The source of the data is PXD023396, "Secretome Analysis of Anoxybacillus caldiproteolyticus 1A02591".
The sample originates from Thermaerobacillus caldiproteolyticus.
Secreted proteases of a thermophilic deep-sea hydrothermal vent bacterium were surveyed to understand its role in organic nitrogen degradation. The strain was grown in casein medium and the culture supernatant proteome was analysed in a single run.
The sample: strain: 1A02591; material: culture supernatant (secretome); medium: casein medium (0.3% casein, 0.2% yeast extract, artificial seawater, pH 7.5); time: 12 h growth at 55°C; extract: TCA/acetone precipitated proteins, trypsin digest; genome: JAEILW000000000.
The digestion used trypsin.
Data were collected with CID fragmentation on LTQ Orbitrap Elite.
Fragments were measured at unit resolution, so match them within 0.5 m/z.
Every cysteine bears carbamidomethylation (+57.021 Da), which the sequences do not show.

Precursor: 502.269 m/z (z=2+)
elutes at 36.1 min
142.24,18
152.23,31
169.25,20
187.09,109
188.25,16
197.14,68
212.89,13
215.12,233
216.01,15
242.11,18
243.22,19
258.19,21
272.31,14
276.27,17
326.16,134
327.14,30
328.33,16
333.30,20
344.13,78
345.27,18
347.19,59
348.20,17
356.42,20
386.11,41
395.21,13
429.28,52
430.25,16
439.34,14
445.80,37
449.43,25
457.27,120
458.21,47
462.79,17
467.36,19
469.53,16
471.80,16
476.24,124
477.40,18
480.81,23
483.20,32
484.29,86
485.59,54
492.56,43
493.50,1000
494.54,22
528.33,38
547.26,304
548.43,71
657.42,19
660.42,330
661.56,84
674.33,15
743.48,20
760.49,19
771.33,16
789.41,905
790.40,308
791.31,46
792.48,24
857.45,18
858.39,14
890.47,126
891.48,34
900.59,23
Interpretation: LTEIAEAEK (prob. 0.99)
PTMs: none
Elemental formula: C43H74N10O17
Monoisotopic mass: 1002.5233 Da
Intensity explained: 81%
Cleavages seen: 6 of 8
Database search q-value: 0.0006
Taxon: Thermaerobacillus caldiproteolyticus
Order not fixed by the main ion series: A7-K9
Labelled peaks: 347.19 y3 +AEK, 476.24 y4 +E, 547.26 y5 +A, 660.42 y6 +I, 789.41 y7 +E, 890.47 y8 +T, 445.80 y8++, 215.12 b2 +LT, 344.13 b3 +E, 457.27 b4 +I, 528.33 b5 +A, 258.19 y2-H2O, 197.14 b2-H2O, 326.16 b3-H2O, 187.09 a2, 429.28 a4, 493.50 precursor-H2O++, 477.40 y4 M+1, 548.43 y5 M+1, 661.56 y6 M+1, 790.40 y7 M+1, 891.48 y8 M+1